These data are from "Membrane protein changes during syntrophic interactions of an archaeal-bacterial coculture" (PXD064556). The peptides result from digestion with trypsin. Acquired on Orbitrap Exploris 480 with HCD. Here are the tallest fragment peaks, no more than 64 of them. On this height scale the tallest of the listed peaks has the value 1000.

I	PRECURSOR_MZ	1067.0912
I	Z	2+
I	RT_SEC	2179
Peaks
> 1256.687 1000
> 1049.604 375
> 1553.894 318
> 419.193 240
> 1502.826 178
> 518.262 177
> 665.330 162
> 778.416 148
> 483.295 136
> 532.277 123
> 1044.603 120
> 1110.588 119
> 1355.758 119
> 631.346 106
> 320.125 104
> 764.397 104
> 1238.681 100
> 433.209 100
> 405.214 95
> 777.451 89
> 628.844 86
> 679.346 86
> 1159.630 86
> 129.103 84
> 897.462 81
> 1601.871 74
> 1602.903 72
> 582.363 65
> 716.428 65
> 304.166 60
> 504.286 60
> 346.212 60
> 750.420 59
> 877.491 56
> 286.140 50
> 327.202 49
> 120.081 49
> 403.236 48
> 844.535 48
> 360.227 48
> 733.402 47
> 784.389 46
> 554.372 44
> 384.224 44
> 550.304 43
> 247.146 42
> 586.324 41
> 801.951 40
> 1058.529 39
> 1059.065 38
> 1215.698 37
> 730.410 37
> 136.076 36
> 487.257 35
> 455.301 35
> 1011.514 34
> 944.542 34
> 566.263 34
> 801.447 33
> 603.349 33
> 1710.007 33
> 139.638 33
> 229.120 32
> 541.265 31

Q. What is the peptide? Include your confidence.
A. IDGFVVFVPN(deam)AEKGSVINVK
P(correct): 99%

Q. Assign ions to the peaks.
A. 120.081 [immonium F] | 129.103 [y1-H2O] | 229.120 [b2] | 247.146 [int(FV)] | 286.140 [b3] | 304.166 [int(GFV)] | 320.125 [int(DGF)] | 327.202 [int(VIN)] | 346.212 [int(FVV)] | 360.227 [y3] | 403.236 [int(GFVV)] | 405.214 [a4] | 419.193 [int(DGFV)] | 433.209 [b4] | 455.301 [y4-H2O] | 504.286 [a5] | 532.277 [b5] | 541.265 [int(PN(deam)AEK)] | 603.349 [a6] | 628.844 [y12++] | 631.346 [b6] | 716.428 [y7] | 750.420 [a7] | 778.416 [b7] | 801.447 [y15++] | 801.951 [y15++ 13C] | 844.535 [y8] | 877.491 [b8] | 1044.603 [y10] | 1159.630 [y11] | 1238.681 [y12-H2O] | 1256.687 [y12] | 1355.758 [y13] | 1502.826 [y14] | 1601.871 [y15]

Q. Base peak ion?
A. For m/z 1256.687, the assignment is y12: the last 12 residues (PNAEKGSVINVK), charge 1+.

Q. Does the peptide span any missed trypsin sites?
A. Number missed: 1, directly after K13.